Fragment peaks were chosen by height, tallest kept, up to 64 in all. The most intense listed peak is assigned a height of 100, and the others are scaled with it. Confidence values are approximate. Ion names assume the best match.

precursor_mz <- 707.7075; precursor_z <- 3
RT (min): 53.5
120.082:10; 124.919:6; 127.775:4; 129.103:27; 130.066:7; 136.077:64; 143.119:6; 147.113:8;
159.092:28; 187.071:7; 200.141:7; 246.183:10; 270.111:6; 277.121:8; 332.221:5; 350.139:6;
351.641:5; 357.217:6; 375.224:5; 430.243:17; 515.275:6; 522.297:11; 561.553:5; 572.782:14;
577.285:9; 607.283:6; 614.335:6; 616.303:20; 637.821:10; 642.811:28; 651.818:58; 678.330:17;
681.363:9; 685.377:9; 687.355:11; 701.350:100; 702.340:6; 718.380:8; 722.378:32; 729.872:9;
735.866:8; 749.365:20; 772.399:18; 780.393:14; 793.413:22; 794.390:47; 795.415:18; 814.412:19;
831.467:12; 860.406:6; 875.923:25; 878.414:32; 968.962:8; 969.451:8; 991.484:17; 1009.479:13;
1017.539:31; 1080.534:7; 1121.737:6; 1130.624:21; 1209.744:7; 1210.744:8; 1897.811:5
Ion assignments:
y4 430.243
y5 577.285
y6 678.330
y7 749.365
y8 878.414
y9 991.484
b2 200.141
b6 718.380
b7 831.467
b9 1017.539
b10 1130.624
b13++ 722.378
y8-H2O 860.406
y15-H2O++ 814.412
b6-NH3 701.350
immonium F 120.082
Sequences that fit: {"AKFEELIADLIEATM[Oxidation]GPTR": "99%"}
Molecular formula: C93H153N23O31S
Error: +8.6 ppm
Matched intensity: 36%
Backbone bonds with an ion: 10 of 18
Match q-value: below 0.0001
From protein: Chaperone protein DnaK (dnaK, A0A8S0WDN3)
Residues: 274-292
Species: Acididesulfobacillus acetoxydans
Likely co-fragmented peptide: AGGRIPENPHDSAVWYADTAAEFEVK [z=4] - y1 147.113, y2 246.183, y3 375.224, y4 522.297, y7 793.413, b8 795.415, y10 1080.534

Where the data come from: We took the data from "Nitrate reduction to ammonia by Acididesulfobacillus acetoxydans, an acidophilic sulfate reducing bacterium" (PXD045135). The material is from Acididesulfobacillus acetoxydans. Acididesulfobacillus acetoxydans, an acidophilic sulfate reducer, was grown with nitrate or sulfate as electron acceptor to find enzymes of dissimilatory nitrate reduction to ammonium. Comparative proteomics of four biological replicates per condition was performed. Cells sonicated, proteins reduced, alkylated, captured by protein aggregation capture, trypsin digested, C8 cleanup; nanoLC EASY-nLC1000 C18 50 min gradient, Orbitrap Exploris 480 DDA, MaxQuant LFQ. Recorded for this sample: strain: DSM 29876; material: cells; medium: anoxic basal medium with glycerol and yeast extract; time: mid-exponential phase; treatment: nitrate as electron acceptor (20 mM nitrate). Protease used: trypsin. The peptide ions were fragmented by HCD; the mass spectrometer was Orbitrap Exploris 480.